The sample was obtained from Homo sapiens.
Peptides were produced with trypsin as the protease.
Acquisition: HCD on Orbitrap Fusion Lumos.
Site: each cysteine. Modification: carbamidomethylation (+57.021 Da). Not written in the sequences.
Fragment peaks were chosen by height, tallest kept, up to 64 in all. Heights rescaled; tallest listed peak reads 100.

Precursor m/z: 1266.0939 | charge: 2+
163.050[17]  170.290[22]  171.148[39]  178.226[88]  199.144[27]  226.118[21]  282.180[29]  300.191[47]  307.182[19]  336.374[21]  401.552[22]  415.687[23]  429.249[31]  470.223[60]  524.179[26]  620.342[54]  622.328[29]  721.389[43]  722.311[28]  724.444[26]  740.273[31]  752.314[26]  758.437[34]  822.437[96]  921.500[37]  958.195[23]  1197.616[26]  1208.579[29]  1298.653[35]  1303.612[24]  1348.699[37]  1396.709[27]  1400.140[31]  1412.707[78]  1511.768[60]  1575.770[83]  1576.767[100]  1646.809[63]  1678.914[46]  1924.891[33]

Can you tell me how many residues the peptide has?
22 residues in total.

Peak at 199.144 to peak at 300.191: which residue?
Delta = 101.047; match: threonine (T) (residue mass 101.048).

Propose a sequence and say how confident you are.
{"VVTFCDYAYNTFQ[Deamidated]VTTGGM[Oxidation]VLK": 0.95}

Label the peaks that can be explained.
1576.767 is y14 13C | 822.437 is y8 | 1575.770 is y14 | 1412.707 is y13 | 1646.809 is y15 | 1511.768 is y14-CH4SO | 620.342 is y6 | 300.191 is b3 | 721.389 is y7 | 171.148 is a2 | 1348.699 is y13-CH4SO | 921.500 is y9 | 1298.653 is y12 | 758.437 is y8-CH4SO | 1924.891 is y17 | 429.249 is b4-H2O | 282.180 is b3-H2O | 722.311 is b6 | 199.144 is b2 | 524.179 is int TFCD | 1197.616 is y11

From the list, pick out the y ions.
y6, y7, y8, y9, y11, y12, y13, y14, y15 and y17.

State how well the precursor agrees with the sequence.
Theory gives m/z 1266.0953; the error is then -1.1 ppm.